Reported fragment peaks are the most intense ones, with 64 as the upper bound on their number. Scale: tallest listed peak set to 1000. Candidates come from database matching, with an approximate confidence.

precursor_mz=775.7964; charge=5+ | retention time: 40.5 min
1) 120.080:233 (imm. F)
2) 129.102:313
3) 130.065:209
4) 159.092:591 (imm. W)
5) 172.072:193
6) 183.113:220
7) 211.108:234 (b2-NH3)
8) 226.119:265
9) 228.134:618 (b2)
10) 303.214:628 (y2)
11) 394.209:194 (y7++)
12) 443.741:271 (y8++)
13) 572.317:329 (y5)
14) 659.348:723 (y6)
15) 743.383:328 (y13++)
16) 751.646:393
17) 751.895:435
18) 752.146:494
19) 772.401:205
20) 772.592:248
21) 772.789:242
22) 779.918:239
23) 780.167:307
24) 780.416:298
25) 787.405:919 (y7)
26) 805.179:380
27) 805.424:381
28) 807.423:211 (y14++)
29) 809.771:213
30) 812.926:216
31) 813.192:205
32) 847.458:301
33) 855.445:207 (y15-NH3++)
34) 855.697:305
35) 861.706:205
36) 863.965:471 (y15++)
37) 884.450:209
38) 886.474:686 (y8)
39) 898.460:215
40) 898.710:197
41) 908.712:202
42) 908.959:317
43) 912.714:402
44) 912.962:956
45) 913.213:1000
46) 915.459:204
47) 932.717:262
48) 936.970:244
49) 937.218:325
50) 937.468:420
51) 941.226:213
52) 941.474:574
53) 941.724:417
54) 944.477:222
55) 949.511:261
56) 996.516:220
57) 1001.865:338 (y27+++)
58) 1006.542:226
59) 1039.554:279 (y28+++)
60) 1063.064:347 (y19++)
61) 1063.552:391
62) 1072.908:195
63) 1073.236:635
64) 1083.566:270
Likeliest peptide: INGGDGNMIGGRFNAYLNNGILKGENWLVQSGPDKR (fairly high)
Mods: none
Chemical formula: C168H264N52O52S
Precursor error: +3.2 ppm
Cleavages seen: 12 of 35
Taxon: Akkermansia muciniphila
Measured neutral mass: 3873.946 Da

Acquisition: organism=Akkermansia muciniphila ATCC BAA-835. The protease here was trypsin. MS/MS on Orbitrap Exploris 480, fragmentation by HCD.